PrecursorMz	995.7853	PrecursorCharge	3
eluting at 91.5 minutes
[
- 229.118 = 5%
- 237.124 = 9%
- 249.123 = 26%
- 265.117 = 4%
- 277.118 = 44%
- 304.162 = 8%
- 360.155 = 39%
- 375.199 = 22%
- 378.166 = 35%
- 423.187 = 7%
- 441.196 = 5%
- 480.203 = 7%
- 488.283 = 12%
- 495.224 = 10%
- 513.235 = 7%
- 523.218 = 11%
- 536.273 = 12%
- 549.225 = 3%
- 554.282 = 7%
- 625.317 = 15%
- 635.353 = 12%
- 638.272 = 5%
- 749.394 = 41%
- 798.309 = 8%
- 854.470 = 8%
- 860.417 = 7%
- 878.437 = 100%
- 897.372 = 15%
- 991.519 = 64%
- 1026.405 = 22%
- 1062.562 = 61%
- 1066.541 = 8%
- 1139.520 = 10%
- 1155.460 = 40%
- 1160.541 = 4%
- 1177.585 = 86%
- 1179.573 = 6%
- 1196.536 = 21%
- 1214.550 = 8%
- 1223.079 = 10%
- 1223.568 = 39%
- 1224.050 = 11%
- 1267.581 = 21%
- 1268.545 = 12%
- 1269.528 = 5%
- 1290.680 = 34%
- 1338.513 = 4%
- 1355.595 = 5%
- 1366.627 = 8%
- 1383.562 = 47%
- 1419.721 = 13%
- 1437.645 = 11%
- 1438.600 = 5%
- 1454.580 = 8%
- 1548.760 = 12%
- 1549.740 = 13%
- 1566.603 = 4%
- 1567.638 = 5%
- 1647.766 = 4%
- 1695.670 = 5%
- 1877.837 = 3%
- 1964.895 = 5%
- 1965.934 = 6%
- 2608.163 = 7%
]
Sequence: FETYPGMGHSAC(+57.02)VEELDAIENFLAER - confident
Modified residues: carbamidomethylation on C12
Precursor mass error: +0.7 ppm
Backbone bonds with an ion: 18 of 25
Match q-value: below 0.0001
Taxon: Sordaria macrospora
Observed mass: 2984.334 Da
Order taken from the database: F1-E2, G6-H9, S10-C12, E25-R26
Annotation: internal VE (229.118), internal TY-CO (237.124), a2 (249.123), internal TY (265.117), b2 (277.118), y2 (304.162), b3-H2O (360.155), y3 (375.199), b3 (378.166), internal PGMGH (480.203), y4 (488.283), b4-H2O (523.218), y5 (635.353), b5 (638.272), y6 (749.394), y7-H2O (860.417), y7 (878.437), y8 (991.519), y9 (1062.562), y10-NH3 (1160.541), y10 (1177.585), y22-NH3(2+) (1214.550), y22(2+) (1223.079), y11 (1290.680), b12 (1338.513), y12 (1419.721), y13 (1548.760), b15 (1695.670), y17 (1965.934), y23 (2608.163)

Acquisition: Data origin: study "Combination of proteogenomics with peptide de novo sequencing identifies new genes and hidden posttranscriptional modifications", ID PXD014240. Species of origin: Sordaria macrospora. Sample conditions: strain: R19027 (wild type); genotype: wild type; genome: PRJNA391581; material: mycelium; time: 7 days; medium: BMM liquid medium; method: trypsin digestion, pH 8. The digesting enzyme was trypsin.